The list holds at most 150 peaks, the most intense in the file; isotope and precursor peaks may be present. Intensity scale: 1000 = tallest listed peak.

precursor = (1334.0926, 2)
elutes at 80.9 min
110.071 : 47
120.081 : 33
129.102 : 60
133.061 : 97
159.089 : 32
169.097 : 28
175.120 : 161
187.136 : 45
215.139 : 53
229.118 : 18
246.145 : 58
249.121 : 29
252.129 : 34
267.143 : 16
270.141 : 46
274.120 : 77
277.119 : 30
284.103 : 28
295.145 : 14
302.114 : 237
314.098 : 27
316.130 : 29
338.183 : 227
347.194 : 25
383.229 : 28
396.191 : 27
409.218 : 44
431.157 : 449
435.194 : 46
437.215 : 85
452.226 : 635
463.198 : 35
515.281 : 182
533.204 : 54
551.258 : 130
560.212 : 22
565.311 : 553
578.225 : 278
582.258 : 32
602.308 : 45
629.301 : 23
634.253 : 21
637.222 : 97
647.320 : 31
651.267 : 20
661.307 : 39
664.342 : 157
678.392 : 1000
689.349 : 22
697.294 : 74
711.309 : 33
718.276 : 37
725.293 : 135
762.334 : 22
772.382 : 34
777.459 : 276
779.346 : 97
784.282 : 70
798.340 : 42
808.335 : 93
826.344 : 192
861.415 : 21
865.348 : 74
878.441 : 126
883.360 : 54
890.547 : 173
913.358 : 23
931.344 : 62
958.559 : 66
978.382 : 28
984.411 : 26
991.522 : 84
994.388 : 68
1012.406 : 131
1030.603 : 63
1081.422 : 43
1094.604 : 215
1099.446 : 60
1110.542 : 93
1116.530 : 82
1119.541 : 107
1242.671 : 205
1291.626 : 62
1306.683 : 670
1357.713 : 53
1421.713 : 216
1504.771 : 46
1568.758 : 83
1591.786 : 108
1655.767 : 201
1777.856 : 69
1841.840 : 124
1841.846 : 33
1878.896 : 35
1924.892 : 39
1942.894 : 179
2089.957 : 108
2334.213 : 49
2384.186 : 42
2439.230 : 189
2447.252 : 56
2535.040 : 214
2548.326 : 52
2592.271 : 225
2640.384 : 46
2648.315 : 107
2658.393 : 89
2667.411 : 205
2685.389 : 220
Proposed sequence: DWEFFTGESM(+15.99)DPDGM(+15.99)LVLLNYR
Chance of being right: 99%
Could also be: none close
Modifications: oxidation on M10 and oxidation on M15
Elemental formula: C119H171N27O39S2
Calculated monoisotopic mass: 2666.1669 Da
Precursor neutral mass: 2666.171 Da
Assignments:
120.081	immonium F
159.089	immonium W
175.120	y1
274.120	a2
277.119	int EF
284.103	b2-H2O
295.145	int FF
302.114	b2
316.130	int WE
338.183	y2
396.191	int FFT
431.157	b3
452.226	y3
463.198	int WEF
560.212	b4-H2O
565.311	y4
578.225	b4
629.301	int PDGM(+15.99)LV
678.392	y5
725.293	b5
777.459	y6
808.335	b6-H2O
826.344	b6
865.348	b7-H2O
883.360	b7
890.547	y7
984.411	a8
994.388	b8-H2O
1012.406	b8
1030.603	y9-CH4SO
1081.422	b9-H2O
1094.604	y9
1099.446	b9
1306.683	y11
1357.713	y12-CH4SO
1421.713	y12
1568.758	y13
1591.786	y14-CH4SO
1655.767	y14
1777.856	y16-CH4SO
1841.840	y16
1878.896	y17-CH4SO
1924.892	y17-H2O
1942.894	y17
2089.957	y18

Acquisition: Proteolysis was carried out with trypsin.